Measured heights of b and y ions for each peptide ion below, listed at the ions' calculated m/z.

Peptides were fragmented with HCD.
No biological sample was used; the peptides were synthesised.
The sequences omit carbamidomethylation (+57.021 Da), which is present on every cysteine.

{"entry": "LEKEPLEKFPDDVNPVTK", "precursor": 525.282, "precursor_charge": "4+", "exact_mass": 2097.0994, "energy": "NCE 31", "peakList": [[147.113, 14, "y1"], [222.644, 33, "y4++"], [243.134, 19, "b2"], [248.160, 30, "y2"], [279.666, 8, "y5++"], [299.166, 9, "b5++"], [347.229, 9, "y3"], [355.708, 3, "b6++"], [371.229, 6, "b3"], [420.229, 3, "b7++"], [442.903, 5, "b11+++"], [444.282, 100, "y4"], [481.245, 19, "b12+++"], [492.753, 7, "y9++"], [500.271, 26, "b4"], [501.268, 9, "y13+++"], [533.619, 3, "y14+++"], [557.811, 4, "b9++"], [558.325, 55, "y5"], [597.324, 11, "b5"], [619.332, 7, "y16+++"], [630.335, 7, "y11++"], [662.346, 5, "y17+++"], [663.851, 9, "b11++"], [694.856, 6, "y12++"], [721.364, 95, "b12++"], [770.898, 16, "b13++"], [772.420, 6, "y7"], [799.925, 6, "y14++"], [827.920, 5, "b14++"], [839.451, 4, "b7"], [864.446, 4, "y15++"], [984.500, 7, "y9"], [1114.614, 5, "b9"]]}

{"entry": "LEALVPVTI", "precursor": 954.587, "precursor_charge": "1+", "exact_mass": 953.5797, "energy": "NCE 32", "peakList": [[132.102, 1, "y1"], [233.150, 37, "y2"], [243.134, 26, "b2"], [314.171, 100, "b3"], [332.218, 4, "y3"], [427.255, 25, "b4"], [429.271, 52, "y4"], [526.324, 4, "b5"], [528.339, 4, "y5"], [623.376, 3, "b6"]]}

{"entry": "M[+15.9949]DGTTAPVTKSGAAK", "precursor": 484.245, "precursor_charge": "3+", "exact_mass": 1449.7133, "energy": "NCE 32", "peakList": [[145.097, 5, "y3++"], [147.113, 23, "y1"], [218.150, 5, "y2"], [263.070, 23, "b2"], [281.171, 4, "y6++"], [289.187, 2, "y3"], [320.091, 6, "b3"], [331.695, 9, "y7++"], [346.208, 6, "y4"], [381.229, 2, "y8++"], [421.139, 3, "b4"], [429.756, 100, "y9++"], [433.241, 30, "y5"], [465.274, 35, "y10++"], [515.798, 17, "y11++"], [561.336, 16, "y6"], [566.322, 7, "y12++"], [593.224, 10, "b6"], [594.833, 19, "y13++"], [652.346, 10, "y14++"], [662.383, 54, "y7"], [690.276, 1, "b7"], [761.452, 18, "y8"], [789.345, 1, "b8"], [858.504, 68, "y9"], [929.541, 8, "y10"], [1030.589, 3, "y11"]]}

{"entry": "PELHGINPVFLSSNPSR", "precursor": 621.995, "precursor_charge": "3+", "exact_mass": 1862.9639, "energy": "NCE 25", "peakList": [[175.119, 5, "y1"], [227.103, 6, "b2"], [340.187, 3, "b3"], [359.204, 11, "y3"], [380.701, 5, "y7++"], [381.201, 24, "b7++"], [429.727, 100, "b8++"], [454.235, 10, "y8++"], [473.247, 13, "y4"], [479.261, 59, "b9++"], [552.296, 8, "y10++"], [552.795, 58, "b10++"], [560.279, 34, "y5"], [609.338, 17, "b11++"], [647.311, 77, "y6"], [652.854, 9, "b12++"], [696.370, 3, "b13++"], [760.395, 45, "y7"], [761.394, 43, "b7"], [907.463, 92, "y8"], [957.515, 22, "b9"], [1104.584, 11, "b10"]]}

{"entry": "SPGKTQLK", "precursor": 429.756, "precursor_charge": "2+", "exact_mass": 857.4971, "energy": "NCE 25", "peakList": [[147.113, 100, "y1"], [185.092, 7, "b2"], [260.197, 3, "y2"], [300.161, 2, "b6++"], [337.713, 10, "y6++"], [386.240, 43, "y7++"], [489.303, 9, "y4"], [599.315, 7, "b6"], [674.420, 25, "y6"], [712.399, 81, "b7"]]}

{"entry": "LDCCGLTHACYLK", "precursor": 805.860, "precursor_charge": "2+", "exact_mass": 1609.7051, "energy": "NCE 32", "peakList": [[147.113, 56, "y1"], [229.118, 23, "b2"], [260.197, 36, "y2"], [389.149, 42, "b3"], [423.260, 23, "y3"], [583.291, 47, "y4"], [594.733, 18, "b10++"], [606.201, 9, "b5"], [611.789, 24, "y10++"], [654.328, 51, "y5"], [676.265, 5, "b11++"], [691.804, 98, "y11++"], [719.285, 6, "b6"], [749.318, 55, "y12++"], [791.387, 80, "y6"], [892.435, 100, "y7"], [957.392, 14, "b8"], [1005.519, 18, "y8"], [1028.429, 14, "b9"], [1062.540, 89, "y9"], [1188.459, 27, "b10"], [1222.571, 40, "y10"], [1351.523, 31, "b11"], [1382.601, 8, "y11"], [1464.607, 21, "b12"], [1497.628, 6, "y12"]]}

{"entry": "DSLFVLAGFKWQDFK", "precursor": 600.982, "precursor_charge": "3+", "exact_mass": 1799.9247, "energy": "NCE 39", "peakList": [[147.113, 53, "y1"], [203.066, 43, "b2"], [294.181, 100, "y2"], [316.150, 19, "b3"], [409.208, 24, "y3"], [426.224, 5, "y6++"], [463.219, 3, "b4"], [528.269, 15, "y8++"], [537.267, 23, "y4"], [563.788, 23, "y9++"], [620.330, 21, "y10++"], [669.864, 8, "y11++"], [723.346, 52, "y5"], [743.398, 6, "y12++"], [851.441, 24, "y6"], [998.509, 10, "y7"], [1055.531, 48, "y8"], [1126.568, 44, "y9"], [1239.652, 22, "y10"]]}

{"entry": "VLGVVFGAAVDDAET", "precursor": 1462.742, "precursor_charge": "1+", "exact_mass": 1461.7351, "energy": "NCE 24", "peakList": [[270.181, 3, "b3"], [369.250, 8, "b4"], [468.318, 9, "b5"], [550.199, 2, "y5"], [615.386, 14, "b6"], [649.268, 5, "y6"], [672.408, 10, "b7"], [720.305, 12, "y7"], [743.445, 54, "b8"], [791.342, 7, "y8"], [814.482, 100, "b9"], [848.363, 40, "y9"], [913.551, 86, "b10"], [995.432, 64, "y10"], [1028.578, 28, "b11"], [1094.500, 23, "y11"], [1143.604, 30, "b12"], [1193.568, 4, "y12"], [1214.642, 54, "b13"], [1250.590, 20, "y13"], [1343.684, 76, "b14"]]}

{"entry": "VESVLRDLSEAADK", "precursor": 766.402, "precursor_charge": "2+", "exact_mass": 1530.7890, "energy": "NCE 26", "peakList": [[147.113, 74, "y1"], [229.118, 21, "b2"], [262.140, 77, "y2"], [316.150, 9, "b3"], [333.177, 41, "y3"], [404.214, 52, "y4"], [533.257, 9, "y5"], [564.798, 5, "b10++"], [600.317, 11, "b11++"], [608.830, 6, "y11++"], [620.289, 13, "y6"], [635.836, 6, "b12++"], [652.346, 100, "y12++"], [684.404, 9, "b6"], [693.349, 10, "b13++"], [716.868, 14, "y13++"], [733.373, 26, "y7"], [799.431, 23, "b7"], [848.400, 8, "y8"], [912.515, 15, "b8"], [999.547, 11, "b9"], [1004.501, 5, "y9"], [1117.585, 5, "y10"], [1128.589, 39, "b10"], [1199.627, 28, "b11"], [1270.664, 43, "b12"], [1303.685, 7, "y12"], [1385.691, 52, "b13"]]}

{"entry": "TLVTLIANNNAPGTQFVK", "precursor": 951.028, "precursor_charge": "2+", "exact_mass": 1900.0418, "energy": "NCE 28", "peakList": [[147.113, 7, "y1"], [215.139, 20, "b2"], [246.181, 8, "y2"], [314.207, 12, "b3"], [393.250, 19, "y3"], [415.255, 13, "b4"], [521.308, 8, "y4"], [528.339, 24, "b5"], [641.423, 11, "b6"], [712.460, 5, "b7"], [776.430, 100, "y7"], [794.428, 2, "y15++"], [826.503, 2, "b8"], [847.467, 22, "y8"], [940.546, 2, "b9"], [961.510, 13, "y9"], [1075.553, 15, "y10"], [1125.626, 17, "b11"], [1189.596, 32, "y11"], [1260.633, 60, "y12"], [1373.717, 24, "y13"], [1486.801, 5, "y14"], [1587.849, 3, "y15"]]}

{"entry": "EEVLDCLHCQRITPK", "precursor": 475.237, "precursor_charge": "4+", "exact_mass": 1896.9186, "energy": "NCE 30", "peakList": [[147.113, 10, "y1"], [244.166, 30, "y2"], [259.092, 10, "b2"], [345.213, 5, "y3"], [358.161, 1, "b3"], [371.732, 2, "y6++"], [384.882, 1, "y9+++"], [438.225, 28, "y10+++"], [451.747, 17, "y7++"], [476.568, 85, "y11+++"], [514.262, 89, "y12+++"], [520.277, 57, "y8++"], [547.285, 12, "y13+++"], [576.819, 29, "y9++"], [614.398, 1, "y5"], [656.834, 49, "y10++"], [714.348, 100, "y11++"], [742.457, 1, "y6"], [770.890, 28, "y12++"], [902.488, 11, "y7"], [1039.547, 3, "y8"]]}

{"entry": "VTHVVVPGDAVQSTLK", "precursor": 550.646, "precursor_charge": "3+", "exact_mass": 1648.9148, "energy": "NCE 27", "peakList": [[147.113, 15, "y1"], [201.123, 7, "b2"], [260.197, 6, "y2"], [361.245, 4, "y3"], [366.724, 9, "b7++"], [437.251, 17, "b4"], [448.277, 16, "y4"], [452.748, 10, "b9++"], [488.267, 14, "b10++"], [508.275, 100, "y10++"], [536.319, 54, "b5"], [557.809, 4, "y11++"], [576.335, 65, "y5"], [635.388, 85, "b6"], [675.404, 34, "y6"], [746.441, 17, "y7"], [861.468, 12, "y8"], [904.489, 14, "b9"], [918.489, 26, "y9"], [975.526, 17, "b10"], [1015.542, 13, "y10"]]}

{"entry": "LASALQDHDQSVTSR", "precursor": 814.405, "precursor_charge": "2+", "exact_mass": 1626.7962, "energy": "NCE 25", "peakList": [[175.119, 5, "y1"], [262.151, 6, "y2"], [272.160, 6, "b3"], [343.198, 20, "b4"], [363.199, 29, "y3"], [456.282, 21, "b5"], [462.267, 5, "y4"], [549.299, 15, "y5"], [584.340, 14, "b6"], [586.768, 16, "y10++"], [643.310, 38, "y11++"], [677.358, 33, "y6"], [678.829, 31, "y12++"], [699.367, 17, "b7"], [722.345, 100, "y13++"], [757.863, 27, "y14++"], [792.385, 38, "y7"], [836.426, 18, "b8"], [929.444, 53, "y8"], [951.453, 25, "b9"], [1044.470, 64, "y9"], [1079.512, 12, "b10"], [1166.544, 5, "b11"], [1172.529, 49, "y10"], [1265.612, 15, "b12"], [1285.613, 15, "y11"]]}